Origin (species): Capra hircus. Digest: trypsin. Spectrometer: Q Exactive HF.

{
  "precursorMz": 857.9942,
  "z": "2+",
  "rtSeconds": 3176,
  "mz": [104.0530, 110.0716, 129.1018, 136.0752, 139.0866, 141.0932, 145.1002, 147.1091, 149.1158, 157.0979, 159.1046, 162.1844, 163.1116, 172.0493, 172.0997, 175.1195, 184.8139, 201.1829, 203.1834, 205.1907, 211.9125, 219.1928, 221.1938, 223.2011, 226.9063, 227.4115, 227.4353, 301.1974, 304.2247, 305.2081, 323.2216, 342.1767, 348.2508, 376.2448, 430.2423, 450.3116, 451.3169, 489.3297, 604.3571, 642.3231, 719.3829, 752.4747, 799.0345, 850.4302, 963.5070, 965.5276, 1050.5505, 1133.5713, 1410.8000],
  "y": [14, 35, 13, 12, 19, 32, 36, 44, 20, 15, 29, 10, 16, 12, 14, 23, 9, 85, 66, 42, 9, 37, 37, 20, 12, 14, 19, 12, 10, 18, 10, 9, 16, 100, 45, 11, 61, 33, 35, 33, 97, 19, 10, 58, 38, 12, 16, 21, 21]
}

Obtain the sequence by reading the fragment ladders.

The neutral mass calculated from the precursor m/z 857.9942 and charge 2+ is 1713.974 Da.

b series, read from the N-terminus, starting from a proton (1.007):
b1 376.2448: +375.2375 = A with the terminal +304.21
b2 489.3297: +113.0849 = L/I
b3 604.3571: +115.0274 = D
b4 719.3829: +115.0258 = D
b5 850.4302: +131.0473 = M
b6 963.5070: +113.0768 = L/I
b7 1050.5505: +87.0435 = S
MH+ less water exceeds the last b ion by 646.42, corresponding to a stretch of undetermined residues

These singly charged ions give only part of the sequence: [iTRAQ8plex]-ALDDMLS[646.42 Da]. Read L as L or I.

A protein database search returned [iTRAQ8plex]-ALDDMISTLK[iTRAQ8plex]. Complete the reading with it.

646.42 Da is TLK[iTRAQ8plex], whose residues add up to 646.432.
Whole peptide: calculated 1713.980 Da, measured 1713.974.

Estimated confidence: firm, 99%
Interpreted peaks: {"104.0530": "M immonium", "305.2081": "tag ion", "348.2508": "a1", "376.2448": "b1", "451.3169": "y1", "489.3297": "b2", "604.3571": "b3", "719.3829": "b4", "752.4747": "y4", "850.4302": "b5", "963.5070": "b6", "1050.5505": "b7", "1133.5713": "b8-H2O"}